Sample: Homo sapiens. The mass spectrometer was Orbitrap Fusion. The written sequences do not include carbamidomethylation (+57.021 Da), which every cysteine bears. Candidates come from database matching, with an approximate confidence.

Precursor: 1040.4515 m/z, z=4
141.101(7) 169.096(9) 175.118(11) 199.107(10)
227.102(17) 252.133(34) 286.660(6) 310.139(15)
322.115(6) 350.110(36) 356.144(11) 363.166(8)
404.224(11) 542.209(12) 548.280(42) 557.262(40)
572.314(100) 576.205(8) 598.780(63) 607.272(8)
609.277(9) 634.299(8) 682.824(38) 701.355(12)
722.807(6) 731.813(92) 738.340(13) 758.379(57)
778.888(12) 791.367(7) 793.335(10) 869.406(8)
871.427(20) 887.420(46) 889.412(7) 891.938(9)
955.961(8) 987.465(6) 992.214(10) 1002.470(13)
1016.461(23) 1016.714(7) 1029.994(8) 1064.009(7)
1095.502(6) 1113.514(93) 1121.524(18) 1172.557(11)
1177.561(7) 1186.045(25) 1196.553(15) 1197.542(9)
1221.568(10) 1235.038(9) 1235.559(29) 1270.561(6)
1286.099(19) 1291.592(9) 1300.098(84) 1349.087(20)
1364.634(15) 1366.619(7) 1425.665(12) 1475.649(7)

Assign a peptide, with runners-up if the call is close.
RYVEPPEMIGPMRPEQFS[Phospho]DEVEPAT[Phospho]PEEGEPATQR, 0.99

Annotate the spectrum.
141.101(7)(int PA-CO) 169.096(9)(int PA) 175.118(11)(y1) 199.107(10)(int EP-CO)
227.102(17)(int EP) 252.133(34)(none) 286.660(6)(y5++) 310.139(15)(none)
322.115(6)(none) 350.110(36)(int PAT[Phospho]) 356.144(11)(int PEE) 363.166(8)(none)
404.224(11)(y3) 542.209(12)(int PEEGE) 548.280(42)(b4) 557.262(40)(y10++)
572.314(100)(y5) 576.205(8)(int PAT[Phospho]PE) 598.780(63)(y11-H3PO4++) 607.272(8)(none)
609.277(9)(none) 634.299(8)(y12-H3PO4++) 682.824(38)(y13-H3PO4++) 701.355(12)(y6)
722.807(6)(y13-H2O++) 731.813(92)(y13++) 738.340(13)(none) 758.379(57)(y7)
778.888(12)(b13++) 791.367(7)(none) 793.335(10)(none) 869.406(8)(y8-H2O)
871.427(20)(b7) 887.420(46)(y8) 889.412(7)(none) 891.938(9)(b15++)
955.961(8)(b16++) 987.465(6)(none) 992.214(10)(none) 1002.470(13)(b8)
1016.461(23)(y9) 1016.714(7)(none) 1029.994(8)(none) 1064.009(7)(b18-H3PO4++)
1095.502(6)(y10-H2O) 1113.514(93)(y10) 1121.524(18)(b19-H3PO4++) 1172.557(11)(none)
1177.561(7)(none) 1186.045(25)(b20-H3PO4++) 1196.553(15)(y11-H3PO4) 1197.542(9)(y11-H3PO4 iso1)
1221.568(10)(none) 1235.038(9)(b20++) 1235.559(29)(none) 1270.561(6)(none)
1286.099(19)(none) 1291.592(9)(none) 1300.098(84)(b22-H3PO4++) 1349.087(20)(b22++)
1364.634(15)(y13-H3PO4) 1366.619(7)(none) 1425.665(12)(none) 1475.649(7)(none)

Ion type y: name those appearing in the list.
y1, y3, y5, y6, y7, y8, y9, y10 and y13.

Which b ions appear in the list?
b4, b7, b8, b13, b15, b16, b20 and b22.

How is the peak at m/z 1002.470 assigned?
Assignment for m/z 1002.470: b8, i.e. the first 8 residues (RYVEPPEM), charge 1+.